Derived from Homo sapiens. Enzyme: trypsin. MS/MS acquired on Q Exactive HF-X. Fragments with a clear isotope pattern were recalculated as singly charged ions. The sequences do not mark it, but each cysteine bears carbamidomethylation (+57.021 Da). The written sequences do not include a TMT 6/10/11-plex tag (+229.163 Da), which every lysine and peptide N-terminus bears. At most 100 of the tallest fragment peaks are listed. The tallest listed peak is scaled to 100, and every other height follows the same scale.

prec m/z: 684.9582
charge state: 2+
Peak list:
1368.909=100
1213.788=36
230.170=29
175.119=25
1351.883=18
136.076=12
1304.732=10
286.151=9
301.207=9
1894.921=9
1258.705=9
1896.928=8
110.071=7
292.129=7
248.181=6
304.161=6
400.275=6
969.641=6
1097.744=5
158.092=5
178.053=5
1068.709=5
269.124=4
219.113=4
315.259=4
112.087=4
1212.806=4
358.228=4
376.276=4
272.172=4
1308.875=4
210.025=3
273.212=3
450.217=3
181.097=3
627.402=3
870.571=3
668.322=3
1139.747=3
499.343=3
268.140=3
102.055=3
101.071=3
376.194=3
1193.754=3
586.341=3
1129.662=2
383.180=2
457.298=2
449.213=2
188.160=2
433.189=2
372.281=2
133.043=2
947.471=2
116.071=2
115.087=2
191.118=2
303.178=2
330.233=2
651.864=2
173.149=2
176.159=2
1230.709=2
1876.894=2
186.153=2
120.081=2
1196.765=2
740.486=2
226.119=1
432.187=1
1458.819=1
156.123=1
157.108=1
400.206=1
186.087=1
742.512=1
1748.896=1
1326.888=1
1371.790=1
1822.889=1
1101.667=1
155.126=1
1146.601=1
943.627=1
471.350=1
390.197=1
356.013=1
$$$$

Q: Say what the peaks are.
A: 175.119 is y1+ +R, 272.172 is y2+ +P, 742.512 is y4+ +LK, 870.571 is y5+ +Q, 969.641 is y6+ +V, 1068.709 is y7+ +V, 301.207 is b1+ +A, 400.275 is b2+ +V, 499.343 is b3+ +V, 627.402 is b4+ +Q, 740.486 is b5+ +L, 1097.744 is b6+ +K, 157.108 is y1-H2O+, 158.092 is y1-NH3+, 273.212 is a1+, 372.281 is a2+, 471.350 is a3+, 1368.909 is parent+, 101.071 is imm Q, 112.087 is imm R-NH3, 230.170 is tag ion

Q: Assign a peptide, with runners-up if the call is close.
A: AVVQLKPR
Conf.: 0.99
Competing matches: none in contention

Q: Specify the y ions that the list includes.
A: y1, y2, y4, y5, y6 and y7.

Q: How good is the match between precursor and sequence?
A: The deviation from the calculated m/z of 684.9582 is 0.0 ppm.